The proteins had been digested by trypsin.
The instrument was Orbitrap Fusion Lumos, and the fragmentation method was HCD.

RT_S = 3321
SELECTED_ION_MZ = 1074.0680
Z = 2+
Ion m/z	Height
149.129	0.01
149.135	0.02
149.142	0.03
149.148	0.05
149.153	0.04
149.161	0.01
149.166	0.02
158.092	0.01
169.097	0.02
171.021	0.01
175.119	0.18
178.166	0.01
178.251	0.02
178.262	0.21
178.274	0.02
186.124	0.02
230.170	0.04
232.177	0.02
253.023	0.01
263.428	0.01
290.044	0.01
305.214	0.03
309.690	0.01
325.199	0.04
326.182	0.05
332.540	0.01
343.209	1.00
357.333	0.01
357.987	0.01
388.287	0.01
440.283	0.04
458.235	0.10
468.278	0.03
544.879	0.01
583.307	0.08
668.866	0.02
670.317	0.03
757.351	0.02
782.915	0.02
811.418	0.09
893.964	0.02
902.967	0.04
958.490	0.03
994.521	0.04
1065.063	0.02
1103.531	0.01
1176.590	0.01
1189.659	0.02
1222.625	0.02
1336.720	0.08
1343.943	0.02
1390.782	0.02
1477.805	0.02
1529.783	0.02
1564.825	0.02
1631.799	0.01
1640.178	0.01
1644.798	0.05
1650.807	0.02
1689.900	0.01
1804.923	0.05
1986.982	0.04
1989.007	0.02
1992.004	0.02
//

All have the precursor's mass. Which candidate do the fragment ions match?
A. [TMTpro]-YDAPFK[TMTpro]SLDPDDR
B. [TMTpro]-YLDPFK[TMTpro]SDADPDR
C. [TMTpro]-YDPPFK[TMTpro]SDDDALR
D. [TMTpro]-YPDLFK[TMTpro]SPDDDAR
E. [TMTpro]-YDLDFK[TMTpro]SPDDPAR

E, that is, [TMTpro]-YDLDFK[TMTpro]SPDDPAR. Count the b and y ions that match: 5 for A, 2 for B, 5 for C, 3 for D and 19 for E.

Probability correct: 0.99
Assigned peaks: y(1)-NH3 158.092, internal PA 169.097, y(1) 175.119, tag ion 305.214, y(3)-H2O 325.199, y(3)-NH3 326.182, y(3) 343.209, a(1) 440.283, y(4) 458.235, b(1) 468.278, b(2) 583.307, y(9)^2 668.866, y(6) 670.317, y(7) 757.351, y(11)^2 782.915, b(4) 811.418, b(10)-H2O^2 893.964, b(10)^2 902.967, b(5) 958.490, precursor-H2O^2 1065.063, y(8) 1189.659, y(9) 1336.720, b(6) 1390.782, b(7) 1477.805, y(11) 1564.825, b(9) 1689.900, b(10) 1804.923